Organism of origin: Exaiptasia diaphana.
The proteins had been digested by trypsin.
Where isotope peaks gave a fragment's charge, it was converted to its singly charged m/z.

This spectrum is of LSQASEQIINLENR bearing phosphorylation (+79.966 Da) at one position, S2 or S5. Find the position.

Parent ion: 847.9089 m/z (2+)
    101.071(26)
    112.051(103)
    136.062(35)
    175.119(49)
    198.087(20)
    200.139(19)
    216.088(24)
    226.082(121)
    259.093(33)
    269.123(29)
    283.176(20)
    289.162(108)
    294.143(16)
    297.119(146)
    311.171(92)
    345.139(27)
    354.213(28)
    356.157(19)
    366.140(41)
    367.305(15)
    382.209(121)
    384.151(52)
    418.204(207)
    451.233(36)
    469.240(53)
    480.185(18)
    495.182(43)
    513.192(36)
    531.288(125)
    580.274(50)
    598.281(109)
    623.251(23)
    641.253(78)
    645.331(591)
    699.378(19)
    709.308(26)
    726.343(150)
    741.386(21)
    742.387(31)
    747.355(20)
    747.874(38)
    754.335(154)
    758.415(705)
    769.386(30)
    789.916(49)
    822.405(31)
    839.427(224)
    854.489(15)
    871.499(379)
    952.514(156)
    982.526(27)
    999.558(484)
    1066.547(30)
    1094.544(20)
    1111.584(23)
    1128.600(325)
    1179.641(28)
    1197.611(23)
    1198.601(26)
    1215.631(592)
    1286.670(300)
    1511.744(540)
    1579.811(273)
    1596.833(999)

The residue carrying it is S2: LS[Phospho]QASEQIINLENR. The ion evidence from b4 at 480.185, y10 at 1215.631 and y11 at 1286.670 matches a modified S2 and not a modification on S5.

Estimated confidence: 99%
Matched peaks: 101.071 [imm(Q)], 175.119 [y1], 289.162 [y2], 311.171 [b3-H3PO4], 345.139 [int(SEQ)], 382.209 [b4-H3PO4], 418.204 [y3], 469.240 [b5-H3PO4], 480.185 [b4], 531.288 [y4], 598.281 [b6-H3PO4], 645.331 [y5], 726.343 [b7-H3PO4], 741.386 [y6-NH3], 758.415 [y6], 839.427 [b8-H3PO4], 871.499 [y7], 952.514 [b9-H3PO4], 982.526 [y8-NH3], 999.558 [y8], 1066.547 [b10-H3PO4], 1128.600 [y9], 1179.641 [b11-H3PO4], 1197.611 [y10-H2O], 1198.601 [y10-NH3], 1215.631 [y10], 1286.670 [y11]